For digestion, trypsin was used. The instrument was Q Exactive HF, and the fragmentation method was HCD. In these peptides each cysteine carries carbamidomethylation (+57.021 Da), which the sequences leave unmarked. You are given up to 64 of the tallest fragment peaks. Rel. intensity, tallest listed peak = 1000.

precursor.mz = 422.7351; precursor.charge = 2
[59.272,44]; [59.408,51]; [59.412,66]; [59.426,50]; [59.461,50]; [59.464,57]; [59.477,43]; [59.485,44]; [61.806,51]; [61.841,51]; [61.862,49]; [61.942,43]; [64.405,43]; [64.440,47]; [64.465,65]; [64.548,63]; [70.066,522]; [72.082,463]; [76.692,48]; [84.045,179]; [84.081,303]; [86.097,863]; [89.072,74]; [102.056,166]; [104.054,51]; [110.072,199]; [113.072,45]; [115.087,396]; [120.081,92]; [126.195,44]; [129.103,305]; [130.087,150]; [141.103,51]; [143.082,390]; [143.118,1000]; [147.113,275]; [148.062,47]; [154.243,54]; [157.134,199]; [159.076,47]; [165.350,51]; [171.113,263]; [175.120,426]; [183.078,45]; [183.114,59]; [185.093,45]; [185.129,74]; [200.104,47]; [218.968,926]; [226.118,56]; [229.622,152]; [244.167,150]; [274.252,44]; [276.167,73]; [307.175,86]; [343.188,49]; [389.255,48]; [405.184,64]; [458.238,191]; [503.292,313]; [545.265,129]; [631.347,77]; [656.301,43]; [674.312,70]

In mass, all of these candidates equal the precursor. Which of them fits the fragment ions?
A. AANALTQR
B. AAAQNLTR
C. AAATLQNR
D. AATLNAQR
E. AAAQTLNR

Option B. The b and y ions that match come to 2 for A, 6 for B, 3 for C, 2 for D and 4 for E.

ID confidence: confident, 98%
Labelled peaks: [(84.045, "imm. Q-NH3"), (86.097, "imm. L/I"), (115.087, "a2"), (143.082, "b2"), (175.120, "y1"), (276.167, "y2"), (307.175, "y5-H2O++"), (343.188, "y6-NH3++"), (389.255, "y3"), (503.292, "y4"), (631.347, "y5")]